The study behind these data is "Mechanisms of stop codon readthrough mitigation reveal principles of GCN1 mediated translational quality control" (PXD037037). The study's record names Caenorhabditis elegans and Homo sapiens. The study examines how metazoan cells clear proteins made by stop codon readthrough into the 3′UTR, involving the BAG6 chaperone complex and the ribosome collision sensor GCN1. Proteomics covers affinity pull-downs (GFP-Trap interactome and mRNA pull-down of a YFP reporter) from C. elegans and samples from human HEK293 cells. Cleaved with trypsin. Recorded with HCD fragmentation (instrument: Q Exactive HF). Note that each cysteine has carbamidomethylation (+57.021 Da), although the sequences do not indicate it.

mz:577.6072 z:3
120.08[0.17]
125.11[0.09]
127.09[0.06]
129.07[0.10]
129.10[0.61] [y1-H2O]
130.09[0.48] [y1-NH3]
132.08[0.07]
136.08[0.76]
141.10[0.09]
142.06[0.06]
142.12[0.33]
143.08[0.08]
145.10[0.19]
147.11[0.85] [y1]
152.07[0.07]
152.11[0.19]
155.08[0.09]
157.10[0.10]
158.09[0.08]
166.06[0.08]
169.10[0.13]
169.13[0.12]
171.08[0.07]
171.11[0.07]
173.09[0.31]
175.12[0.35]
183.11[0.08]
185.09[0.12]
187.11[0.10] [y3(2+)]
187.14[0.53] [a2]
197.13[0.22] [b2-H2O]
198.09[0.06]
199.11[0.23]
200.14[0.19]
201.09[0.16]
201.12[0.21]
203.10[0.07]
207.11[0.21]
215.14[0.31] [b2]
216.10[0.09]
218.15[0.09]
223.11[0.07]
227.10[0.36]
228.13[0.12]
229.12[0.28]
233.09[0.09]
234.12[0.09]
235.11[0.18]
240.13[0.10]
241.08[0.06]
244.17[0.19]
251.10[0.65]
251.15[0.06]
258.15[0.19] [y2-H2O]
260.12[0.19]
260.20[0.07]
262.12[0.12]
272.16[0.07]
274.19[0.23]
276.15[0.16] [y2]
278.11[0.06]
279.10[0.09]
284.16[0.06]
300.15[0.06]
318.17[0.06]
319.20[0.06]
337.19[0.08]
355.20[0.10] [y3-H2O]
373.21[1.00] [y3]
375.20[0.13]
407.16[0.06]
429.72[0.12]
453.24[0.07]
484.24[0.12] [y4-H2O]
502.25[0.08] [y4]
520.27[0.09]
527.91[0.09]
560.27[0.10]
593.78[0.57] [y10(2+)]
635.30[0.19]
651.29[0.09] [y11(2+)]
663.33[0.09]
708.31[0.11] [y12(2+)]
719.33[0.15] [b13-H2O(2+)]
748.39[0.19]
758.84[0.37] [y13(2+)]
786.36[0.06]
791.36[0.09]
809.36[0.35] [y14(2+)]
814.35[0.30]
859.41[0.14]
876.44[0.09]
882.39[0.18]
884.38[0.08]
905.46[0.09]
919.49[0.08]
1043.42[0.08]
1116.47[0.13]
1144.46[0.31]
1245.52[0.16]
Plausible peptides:
- LTTNDGPRNEMEPEK (99%)
PTMs: none
Calculated monoisotopic mass: 1729.7941 Da
Intensity explained: 36%
Cleavages seen: 9 of 14
Protein: Coronin-7 (pod-1, K8ESK9)
Position in protein: 702-716
Organism: Caenorhabditis elegans
Measured neutral mass: 1729.800 Da